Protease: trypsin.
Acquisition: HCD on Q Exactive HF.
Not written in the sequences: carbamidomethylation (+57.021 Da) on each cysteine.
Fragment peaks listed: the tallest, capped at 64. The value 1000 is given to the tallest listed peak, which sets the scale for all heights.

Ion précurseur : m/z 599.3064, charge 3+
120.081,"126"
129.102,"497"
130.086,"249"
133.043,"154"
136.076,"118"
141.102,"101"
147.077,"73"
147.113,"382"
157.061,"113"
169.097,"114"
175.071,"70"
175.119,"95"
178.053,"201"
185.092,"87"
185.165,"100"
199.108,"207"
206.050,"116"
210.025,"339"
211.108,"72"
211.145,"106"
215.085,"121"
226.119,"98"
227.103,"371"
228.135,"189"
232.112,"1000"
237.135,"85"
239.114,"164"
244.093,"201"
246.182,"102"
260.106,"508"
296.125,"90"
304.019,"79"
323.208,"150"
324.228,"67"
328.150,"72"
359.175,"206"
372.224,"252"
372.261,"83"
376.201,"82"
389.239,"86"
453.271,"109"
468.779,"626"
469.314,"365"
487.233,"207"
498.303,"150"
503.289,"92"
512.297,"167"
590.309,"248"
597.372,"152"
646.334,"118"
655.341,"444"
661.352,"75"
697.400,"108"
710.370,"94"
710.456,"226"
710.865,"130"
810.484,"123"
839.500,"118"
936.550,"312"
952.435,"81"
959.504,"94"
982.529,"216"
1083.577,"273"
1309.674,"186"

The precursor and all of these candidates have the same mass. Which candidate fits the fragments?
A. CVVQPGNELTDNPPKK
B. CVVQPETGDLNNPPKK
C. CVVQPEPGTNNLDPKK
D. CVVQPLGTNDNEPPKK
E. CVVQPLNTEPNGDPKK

(B)

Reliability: very strong, 99%
Assigned peaks: 129.102 y1-H2O, 130.086 y1-NH3, 133.043 a1, 147.113 y1, 199.108 int. PE-CO, 226.119 int. QP, 227.103 int. PE, 228.135 int. VQ, 232.112 a2, 260.106 b2, 323.208 int. PPK, 328.150 int. PET, 359.175 b3, 372.261 y3, 469.314 y4, 487.233 b4, 646.334 y12-H2O++, 655.341 y12++, 697.400 y6, 710.370 y13-H2O++, 810.484 y7, 982.529 y9, 1083.577 y10, 1309.674 y12